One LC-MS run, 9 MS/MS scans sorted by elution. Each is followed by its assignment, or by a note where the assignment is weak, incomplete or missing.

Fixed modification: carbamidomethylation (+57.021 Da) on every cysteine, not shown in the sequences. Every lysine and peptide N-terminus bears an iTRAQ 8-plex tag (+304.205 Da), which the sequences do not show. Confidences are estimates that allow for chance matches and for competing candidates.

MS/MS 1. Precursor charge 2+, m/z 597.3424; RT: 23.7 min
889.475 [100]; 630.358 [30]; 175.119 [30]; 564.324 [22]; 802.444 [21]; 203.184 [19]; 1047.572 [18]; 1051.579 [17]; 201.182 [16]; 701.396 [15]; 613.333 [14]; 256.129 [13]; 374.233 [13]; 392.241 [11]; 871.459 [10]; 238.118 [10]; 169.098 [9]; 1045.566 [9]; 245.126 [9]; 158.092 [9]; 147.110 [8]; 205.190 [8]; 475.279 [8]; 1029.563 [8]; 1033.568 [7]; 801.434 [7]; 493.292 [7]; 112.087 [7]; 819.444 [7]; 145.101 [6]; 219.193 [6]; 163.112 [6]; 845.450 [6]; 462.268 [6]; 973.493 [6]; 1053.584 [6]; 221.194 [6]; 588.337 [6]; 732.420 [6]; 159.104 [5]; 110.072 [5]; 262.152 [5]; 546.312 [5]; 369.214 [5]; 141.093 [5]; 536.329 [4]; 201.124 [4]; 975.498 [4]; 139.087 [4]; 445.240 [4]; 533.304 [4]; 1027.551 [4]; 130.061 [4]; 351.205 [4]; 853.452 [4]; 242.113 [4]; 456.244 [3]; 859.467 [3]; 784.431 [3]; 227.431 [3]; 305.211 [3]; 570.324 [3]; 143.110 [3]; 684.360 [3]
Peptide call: STAPASLSR
Certainty: 99%
Other possibilities: nothing close
Explained intensity: 45%; Measured neutral mass: 1192.670 Da
Fragment matches: 112.087 R-NH3 immonium, 158.092 y1-NH3, 175.119 y1, 238.118 internal PAS-H2O, 245.126 y2-NH3, 256.129 internal PAS, 262.152 y2, 305.211 cleaved tag, 351.205 y7 2+, 369.214 internal PASL, 392.241 b1, 445.240 y4-NH3, 456.244 internal PASLS, 462.268 y4, 475.279 b2-H2O, 493.292 b2, 533.304 y5, 536.329 a3, 546.312 b3-H2O, 564.324 b3, 588.337 prec-H2O 2+, 613.333 y6-NH3, 630.358 y6, 684.360 y7-NH3, 701.396 y7, 732.420 b5, 784.431 y8-H2O, 801.434 b6-H2O, 802.444 y8, 819.444 b6

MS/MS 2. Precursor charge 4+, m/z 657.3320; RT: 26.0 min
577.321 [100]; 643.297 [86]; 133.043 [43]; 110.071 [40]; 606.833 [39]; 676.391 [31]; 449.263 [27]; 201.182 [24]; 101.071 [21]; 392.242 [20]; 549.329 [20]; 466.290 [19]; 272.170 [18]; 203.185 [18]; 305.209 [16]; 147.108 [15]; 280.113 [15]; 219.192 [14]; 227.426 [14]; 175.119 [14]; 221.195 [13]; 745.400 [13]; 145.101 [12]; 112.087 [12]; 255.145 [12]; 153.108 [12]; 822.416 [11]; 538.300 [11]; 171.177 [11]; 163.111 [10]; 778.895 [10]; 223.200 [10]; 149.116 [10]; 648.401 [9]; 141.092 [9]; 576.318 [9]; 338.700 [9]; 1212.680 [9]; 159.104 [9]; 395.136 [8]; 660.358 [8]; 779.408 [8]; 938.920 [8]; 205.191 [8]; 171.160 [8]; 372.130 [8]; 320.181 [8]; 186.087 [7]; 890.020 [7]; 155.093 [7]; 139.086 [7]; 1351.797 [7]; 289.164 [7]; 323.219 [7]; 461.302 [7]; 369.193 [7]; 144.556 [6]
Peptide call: SGQVCFSTQDHKPCNPR
Certainty: 99%
Other possibilities: nothing close
Explained intensity: 60%; Measured neutral mass: 2625.299 Da
Fragment matches: 101.071 Q immonium, 110.071 H immonium, 112.087 R-NH3 immonium, 133.043 C(cam) immonium, 175.119 y1, 186.087 internal GQ, 255.145 y2-NH3, 272.170 y2, 305.209 cleaved tag, 369.193 y3-NH3, 372.130 internal PCN, 392.242 b1, 395.136 internal CFS, 449.263 b2, 538.300 y6 2+, 549.329 a3, 577.321 b3, 606.833 y7 2+, 643.297 y5, 676.391 b4, 778.895 y10 2+, 822.416 y11 2+

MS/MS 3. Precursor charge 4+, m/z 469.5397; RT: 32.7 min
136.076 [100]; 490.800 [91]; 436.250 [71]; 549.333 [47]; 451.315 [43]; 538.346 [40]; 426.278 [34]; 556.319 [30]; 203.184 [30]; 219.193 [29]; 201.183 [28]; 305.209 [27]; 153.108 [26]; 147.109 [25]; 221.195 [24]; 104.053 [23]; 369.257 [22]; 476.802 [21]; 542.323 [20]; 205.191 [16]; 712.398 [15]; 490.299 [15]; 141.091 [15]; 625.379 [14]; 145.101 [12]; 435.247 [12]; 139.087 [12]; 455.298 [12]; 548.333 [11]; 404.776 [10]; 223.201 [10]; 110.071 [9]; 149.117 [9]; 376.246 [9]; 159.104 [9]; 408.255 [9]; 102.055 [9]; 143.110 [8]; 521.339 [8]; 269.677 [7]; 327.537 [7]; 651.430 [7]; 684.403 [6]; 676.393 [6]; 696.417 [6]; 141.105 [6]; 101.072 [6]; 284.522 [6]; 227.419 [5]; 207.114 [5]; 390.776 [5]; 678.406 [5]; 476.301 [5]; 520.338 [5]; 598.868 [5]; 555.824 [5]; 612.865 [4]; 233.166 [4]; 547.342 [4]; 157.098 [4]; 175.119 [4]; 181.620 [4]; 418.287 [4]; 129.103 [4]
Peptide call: KNEMLLSK
Certainty: 99%
Other possibilities: nothing close
Explained intensity: 32%; Species: Capra hircus; Measured neutral mass: 1874.130 Da
Fragment matches: 102.055 E immonium, 104.053 M immonium, 269.677 y2 2+, 305.209 cleaved tag, 369.257 b1 2+, 426.278 b2 2+, 451.315 y1, 490.800 b3 2+, 520.338 y2-H2O, 538.346 y2, 556.319 b4 2+, 612.865 b5 2+, 651.430 y3

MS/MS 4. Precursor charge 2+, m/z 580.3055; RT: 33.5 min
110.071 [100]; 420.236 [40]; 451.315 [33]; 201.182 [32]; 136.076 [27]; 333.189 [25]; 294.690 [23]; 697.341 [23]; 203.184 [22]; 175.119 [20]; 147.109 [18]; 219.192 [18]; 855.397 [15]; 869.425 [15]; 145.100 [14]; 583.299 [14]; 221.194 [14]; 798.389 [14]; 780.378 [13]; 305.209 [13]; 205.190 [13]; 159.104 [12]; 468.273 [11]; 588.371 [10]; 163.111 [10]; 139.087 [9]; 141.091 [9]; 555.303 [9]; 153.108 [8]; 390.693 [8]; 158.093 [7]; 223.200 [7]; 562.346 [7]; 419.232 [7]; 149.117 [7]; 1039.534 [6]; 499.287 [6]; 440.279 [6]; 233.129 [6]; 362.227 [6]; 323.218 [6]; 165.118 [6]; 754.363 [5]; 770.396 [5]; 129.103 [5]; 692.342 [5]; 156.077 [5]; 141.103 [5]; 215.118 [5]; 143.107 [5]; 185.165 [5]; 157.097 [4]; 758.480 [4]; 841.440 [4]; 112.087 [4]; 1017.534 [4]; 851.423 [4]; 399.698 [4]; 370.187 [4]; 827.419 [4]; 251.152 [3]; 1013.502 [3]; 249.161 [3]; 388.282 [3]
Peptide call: YLMDTGR
Certainty: 55%
Other possibilities: nothing close
Measured neutral mass: 1158.596 Da
Fragment matches: 112.087 R-NH3 immonium, 136.076 Y immonium, 158.093 y1-NH3, 175.119 y1, 215.118 y2-NH3, 333.189 y3, 440.279 a1, 468.273 b1, 692.342 y6, 827.419 b4

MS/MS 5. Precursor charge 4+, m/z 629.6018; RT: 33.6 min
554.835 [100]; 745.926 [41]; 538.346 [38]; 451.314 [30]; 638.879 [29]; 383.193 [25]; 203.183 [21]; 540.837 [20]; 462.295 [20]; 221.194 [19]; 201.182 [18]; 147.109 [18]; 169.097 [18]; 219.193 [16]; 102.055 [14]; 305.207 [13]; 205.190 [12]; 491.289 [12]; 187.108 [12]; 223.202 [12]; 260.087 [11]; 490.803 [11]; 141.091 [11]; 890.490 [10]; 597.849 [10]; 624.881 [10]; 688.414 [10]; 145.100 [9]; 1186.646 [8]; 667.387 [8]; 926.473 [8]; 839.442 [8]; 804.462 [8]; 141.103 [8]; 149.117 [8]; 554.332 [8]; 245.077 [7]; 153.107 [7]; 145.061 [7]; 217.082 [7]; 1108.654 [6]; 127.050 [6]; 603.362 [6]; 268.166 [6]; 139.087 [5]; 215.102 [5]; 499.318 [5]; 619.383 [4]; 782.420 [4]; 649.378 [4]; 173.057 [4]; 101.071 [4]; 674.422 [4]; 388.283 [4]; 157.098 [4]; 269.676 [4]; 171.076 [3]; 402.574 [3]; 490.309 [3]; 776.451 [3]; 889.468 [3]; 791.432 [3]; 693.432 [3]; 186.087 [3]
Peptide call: WKGQPAVDVSGDESK
Certainty: 99%
Other possibilities: nothing close
Explained intensity: 59%; Species: Capra hircus; Measured neutral mass: 2514.378 Da
Fragment matches: 101.071 Q immonium, 102.055 E immonium, 127.050 internal SG-H2O, 145.061 internal SG, 169.097 internal PA, 186.087 internal GQ, 187.108 internal VS, 215.102 internal VD, 245.077 internal DE, 260.087 internal SGD, 269.676 y2 2+, 383.193 y4-NH3 2+, 451.314 y1, 462.295 b2 2+, 490.803 b3 2+, 491.289 b1, 538.346 y2, 554.835 b4 2+, 603.362 b5 2+, 638.879 b6 2+, 649.378 y3-H2O, 667.387 y3, 688.414 b7 2+, 745.926 b8 2+, 782.420 y4, 839.442 y5, 926.473 y6, 1108.654 b4

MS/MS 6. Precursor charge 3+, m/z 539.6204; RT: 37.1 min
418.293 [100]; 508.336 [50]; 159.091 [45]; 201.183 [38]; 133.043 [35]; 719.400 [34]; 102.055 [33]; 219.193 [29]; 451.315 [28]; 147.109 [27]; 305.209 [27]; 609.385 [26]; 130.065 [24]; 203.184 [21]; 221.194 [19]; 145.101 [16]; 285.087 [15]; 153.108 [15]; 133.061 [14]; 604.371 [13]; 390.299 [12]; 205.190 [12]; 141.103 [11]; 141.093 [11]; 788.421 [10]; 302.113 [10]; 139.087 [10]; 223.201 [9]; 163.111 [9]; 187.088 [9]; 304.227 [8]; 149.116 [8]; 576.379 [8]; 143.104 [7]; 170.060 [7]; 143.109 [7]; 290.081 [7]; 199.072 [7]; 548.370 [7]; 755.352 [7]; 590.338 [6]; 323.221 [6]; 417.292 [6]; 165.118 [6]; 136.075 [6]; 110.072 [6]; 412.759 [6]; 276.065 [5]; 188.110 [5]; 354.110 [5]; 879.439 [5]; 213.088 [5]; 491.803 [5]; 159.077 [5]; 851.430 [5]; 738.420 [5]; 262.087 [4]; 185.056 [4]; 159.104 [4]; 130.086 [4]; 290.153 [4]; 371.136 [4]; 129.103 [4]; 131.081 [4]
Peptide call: LWDCETGK
Certainty: 99%
Other possibilities: nothing close
Explained intensity: 47%; Species: Capra hircus; Measured neutral mass: 1615.839 Da
Fragment matches: 102.055 E immonium, 133.043 C(cam) immonium, 159.091 W immonium, 305.209 cleaved tag, 390.299 a1, 418.293 b1, 451.315 y1, 508.336 y2, 576.379 a2, 604.371 b2, 609.385 y3, 719.400 b3, 738.420 y4, 851.430 a4, 879.439 b4

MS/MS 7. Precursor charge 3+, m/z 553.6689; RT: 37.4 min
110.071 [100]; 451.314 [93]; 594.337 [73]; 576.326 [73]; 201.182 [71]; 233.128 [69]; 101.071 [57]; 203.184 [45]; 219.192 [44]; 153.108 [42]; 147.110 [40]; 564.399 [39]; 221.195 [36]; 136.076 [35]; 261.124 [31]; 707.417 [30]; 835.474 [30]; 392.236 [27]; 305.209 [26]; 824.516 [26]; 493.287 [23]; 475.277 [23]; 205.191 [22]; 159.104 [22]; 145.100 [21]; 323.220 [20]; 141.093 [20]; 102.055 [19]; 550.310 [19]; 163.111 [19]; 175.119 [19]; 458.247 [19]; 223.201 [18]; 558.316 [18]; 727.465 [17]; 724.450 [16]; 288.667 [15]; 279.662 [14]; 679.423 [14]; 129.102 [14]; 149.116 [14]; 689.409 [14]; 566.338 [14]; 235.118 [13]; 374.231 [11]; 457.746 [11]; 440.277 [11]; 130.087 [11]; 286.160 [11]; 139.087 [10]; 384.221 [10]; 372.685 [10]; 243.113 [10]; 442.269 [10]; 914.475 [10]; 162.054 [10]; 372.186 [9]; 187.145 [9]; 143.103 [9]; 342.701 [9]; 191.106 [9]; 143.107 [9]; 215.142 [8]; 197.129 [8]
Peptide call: STTLQPYIK
Certainty: 99%
Other possibilities: nothing close
Explained intensity: 38%; Measured neutral mass: 1657.985 Da
Fragment matches: 101.071 Q immonium, 136.076 Y immonium, 305.209 cleaved tag, 392.236 b1, 451.314 y1, 475.277 b2-H2O, 493.287 b2, 564.399 y2, 566.338 a3, 576.326 b3-H2O, 594.337 b3, 679.423 a4, 689.409 b4-H2O, 707.417 b4, 727.465 y3, 824.516 y4, 835.474 b5

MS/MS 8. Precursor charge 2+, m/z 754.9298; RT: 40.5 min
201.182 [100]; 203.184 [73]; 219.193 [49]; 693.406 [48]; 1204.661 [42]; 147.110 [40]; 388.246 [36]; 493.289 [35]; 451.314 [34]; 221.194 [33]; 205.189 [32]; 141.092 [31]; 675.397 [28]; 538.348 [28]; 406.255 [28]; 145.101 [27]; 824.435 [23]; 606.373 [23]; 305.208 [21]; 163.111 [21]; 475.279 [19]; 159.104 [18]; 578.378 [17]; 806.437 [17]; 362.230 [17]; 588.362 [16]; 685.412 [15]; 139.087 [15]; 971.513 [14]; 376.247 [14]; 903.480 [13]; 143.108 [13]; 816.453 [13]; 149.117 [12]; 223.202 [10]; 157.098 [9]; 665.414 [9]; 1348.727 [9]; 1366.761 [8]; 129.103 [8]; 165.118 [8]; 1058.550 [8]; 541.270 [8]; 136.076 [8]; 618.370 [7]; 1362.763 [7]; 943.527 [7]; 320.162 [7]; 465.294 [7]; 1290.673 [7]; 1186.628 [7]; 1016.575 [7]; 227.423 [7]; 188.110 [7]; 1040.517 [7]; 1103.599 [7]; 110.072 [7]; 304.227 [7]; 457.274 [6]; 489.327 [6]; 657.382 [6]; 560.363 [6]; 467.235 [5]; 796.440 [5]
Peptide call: TSLSMFSK
Certainty: 99%
Other possibilities: nothing close
Explained intensity: 36%; Species: Capra hircus; Measured neutral mass: 1507.845 Da
Fragment matches: 305.208 cleaved tag, 406.255 b1, 451.314 y1, 465.294 a2, 475.279 b2-H2O, 493.289 b2, 538.348 y2, 578.378 a3, 588.362 b3-H2O, 606.373 b3, 675.397 b4-H2O, 685.412 y3, 693.406 b4, 806.437 b5-H2O, 816.453 y4, 824.435 b5, 903.480 y5, 971.513 b6, 1016.575 y6, 1040.517 b7-H2O, 1058.550 b7, 1103.599 y7

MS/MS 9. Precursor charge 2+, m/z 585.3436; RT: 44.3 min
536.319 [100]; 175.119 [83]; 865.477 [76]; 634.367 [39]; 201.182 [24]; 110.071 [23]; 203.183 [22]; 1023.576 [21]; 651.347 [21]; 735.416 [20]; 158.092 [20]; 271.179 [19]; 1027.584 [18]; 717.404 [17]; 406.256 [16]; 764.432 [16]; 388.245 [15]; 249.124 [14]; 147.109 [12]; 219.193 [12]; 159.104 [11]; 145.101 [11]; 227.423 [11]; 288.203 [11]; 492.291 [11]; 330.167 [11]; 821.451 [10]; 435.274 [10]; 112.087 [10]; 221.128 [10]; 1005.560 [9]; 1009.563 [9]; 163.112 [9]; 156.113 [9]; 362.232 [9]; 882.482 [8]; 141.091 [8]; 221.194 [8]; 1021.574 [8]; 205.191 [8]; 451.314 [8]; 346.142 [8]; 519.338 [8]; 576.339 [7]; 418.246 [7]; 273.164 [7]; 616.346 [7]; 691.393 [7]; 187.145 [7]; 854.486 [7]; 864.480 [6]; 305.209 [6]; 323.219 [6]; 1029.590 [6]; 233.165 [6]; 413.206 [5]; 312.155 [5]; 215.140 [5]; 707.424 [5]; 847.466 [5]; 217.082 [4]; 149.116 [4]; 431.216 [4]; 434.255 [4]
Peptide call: TLDTFLR
Certainty: 99%
Other possibilities: nothing close
Explained intensity: 51%; Measured neutral mass: 1168.673 Da
Fragment matches: 112.087 R-NH3 immonium, 158.092 y1-NH3, 175.119 y1, 217.082 internal DT, 221.128 internal TF-CO, 249.124 internal TF, 271.179 y2-NH3, 288.203 y2, 312.155 internal LDT-H2O, 330.167 internal LDT, 406.256 b1, 418.246 y3-NH3, 435.274 y3, 519.338 b2, 536.319 y4, 576.339 prec-H2O 2+, 634.367 b3, 651.347 y5, 707.424 a4, 717.404 b4-H2O, 735.416 b4, 764.432 y6, 864.480 b5-H2O, 882.482 b5

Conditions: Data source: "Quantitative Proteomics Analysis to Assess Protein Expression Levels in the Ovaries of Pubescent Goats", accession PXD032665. The sample was taken from Capra hircus. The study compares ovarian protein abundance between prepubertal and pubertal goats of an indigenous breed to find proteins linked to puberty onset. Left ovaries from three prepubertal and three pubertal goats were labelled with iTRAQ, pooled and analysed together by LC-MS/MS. Sample conditions: strain: Anhui white goat; material: ovary; itraq mix: prepubertal and pubertal ovaries. Digest: trypsin. Instrument = Q Exactive HF.